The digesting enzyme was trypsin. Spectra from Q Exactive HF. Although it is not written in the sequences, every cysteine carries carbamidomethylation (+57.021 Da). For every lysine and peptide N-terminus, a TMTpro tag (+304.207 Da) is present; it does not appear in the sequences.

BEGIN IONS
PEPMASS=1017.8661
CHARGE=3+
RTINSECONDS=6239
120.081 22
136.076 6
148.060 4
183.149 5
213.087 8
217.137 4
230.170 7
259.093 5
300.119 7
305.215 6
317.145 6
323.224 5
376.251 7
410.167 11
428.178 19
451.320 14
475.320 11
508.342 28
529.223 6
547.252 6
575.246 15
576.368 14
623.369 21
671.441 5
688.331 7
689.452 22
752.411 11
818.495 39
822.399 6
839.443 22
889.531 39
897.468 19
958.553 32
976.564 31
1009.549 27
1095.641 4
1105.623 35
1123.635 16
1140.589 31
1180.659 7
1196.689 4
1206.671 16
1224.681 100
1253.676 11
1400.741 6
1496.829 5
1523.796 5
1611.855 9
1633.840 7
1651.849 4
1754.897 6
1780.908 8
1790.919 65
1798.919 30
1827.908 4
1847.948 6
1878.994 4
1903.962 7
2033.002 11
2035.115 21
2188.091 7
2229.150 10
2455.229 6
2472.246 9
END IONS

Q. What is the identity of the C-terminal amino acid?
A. Lysine, i.e. K.

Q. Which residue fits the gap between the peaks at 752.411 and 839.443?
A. The difference is 87.032, which corresponds to serine (S), residue mass 87.032.

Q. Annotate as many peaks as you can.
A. y1 = 451.320, y2 = 508.342, y3 = 623.369, y4 = 752.411, y5 = 839.443, y7 = 1009.549, y8 = 1140.589, y9 = 1253.676, y10 = 1400.741, y14 = 1827.908, b1 = 376.251, b2 = 475.320, b3 = 576.368, b4 = 689.452, b5 = 818.495, b6 = 889.531, b7 = 976.564, b8 = 1123.635, b9 = 1224.681, b12 = 1523.796, b13 = 1651.849, b14 = 1798.919, b4-18 = 671.441, b7-18 = 958.553, b8-18 = 1105.623, b9-18 = 1206.671, b13-18 = 1633.840, b14-18 = 1780.908, a8 = 1095.641, a9 = 1196.689, internal PD = 213.087, internal PDS = 300.119, internal PDSQ = 428.178, internal PDSQF = 575.246, internal PDSQFI = 688.331, Imm-F = 120.081, tag ion = 305.215

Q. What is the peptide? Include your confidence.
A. AVTLEASFTPDSQFIMIGSEDGK (99%)

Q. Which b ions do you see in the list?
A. b1, b2, b3, b4, b5, b6, b7, b8, b9, b12, b13 and b14.